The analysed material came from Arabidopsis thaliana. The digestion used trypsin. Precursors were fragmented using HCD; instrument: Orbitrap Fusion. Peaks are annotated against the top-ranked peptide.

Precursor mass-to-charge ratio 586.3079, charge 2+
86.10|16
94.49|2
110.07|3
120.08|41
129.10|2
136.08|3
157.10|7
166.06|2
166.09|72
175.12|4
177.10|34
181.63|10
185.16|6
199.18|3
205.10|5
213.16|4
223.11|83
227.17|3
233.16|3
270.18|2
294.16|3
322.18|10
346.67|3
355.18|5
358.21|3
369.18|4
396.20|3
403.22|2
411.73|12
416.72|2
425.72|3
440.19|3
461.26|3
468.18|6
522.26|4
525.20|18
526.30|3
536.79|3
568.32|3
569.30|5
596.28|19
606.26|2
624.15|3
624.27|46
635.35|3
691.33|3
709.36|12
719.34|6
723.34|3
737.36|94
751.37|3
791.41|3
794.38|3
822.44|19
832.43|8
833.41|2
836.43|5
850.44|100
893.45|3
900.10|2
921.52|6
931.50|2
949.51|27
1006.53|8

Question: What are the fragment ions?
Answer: 166.09 -> y1, 223.11 -> y2, 322.18 -> y3, 468.18 -> b4, 525.20 -> b5, 624.27 -> b6, 737.36 -> b7, 369.18 -> b7++, 850.44 -> b8, 425.72 -> b8++, 949.51 -> b9, 1006.53 -> b10, 205.10 -> y2-H2O, 606.26 -> b6-H2O, 719.34 -> b7-H2O, 832.43 -> b8-H2O, 833.41 -> b8-NH3, 416.72 -> b8-H2O++, 931.50 -> b9-H2O, 440.19 -> a4, 596.28 -> a6, 709.36 -> a7, 822.44 -> a8, 921.52 -> a9, 129.10 -> int. GV-CO, 157.10 -> int. GV, 185.16 -> int. VL-CO, 199.18 -> int. LL-CO, 213.16 -> int. VL, 227.17 -> int. LL, 270.18 -> int. GVL, 294.16 -> int. HGV, 86.10 -> imm L/I, 110.07 -> imm H, 120.08 -> imm F

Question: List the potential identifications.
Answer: SQDHGVLLVGF
Chance of being right: 99%

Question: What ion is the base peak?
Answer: At m/z 850.44: b8, corresponding to the first 8 residues (SQDHGVLL), charge 1+.

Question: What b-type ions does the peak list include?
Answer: b4, b5, b6, b7, b8, b9 and b10.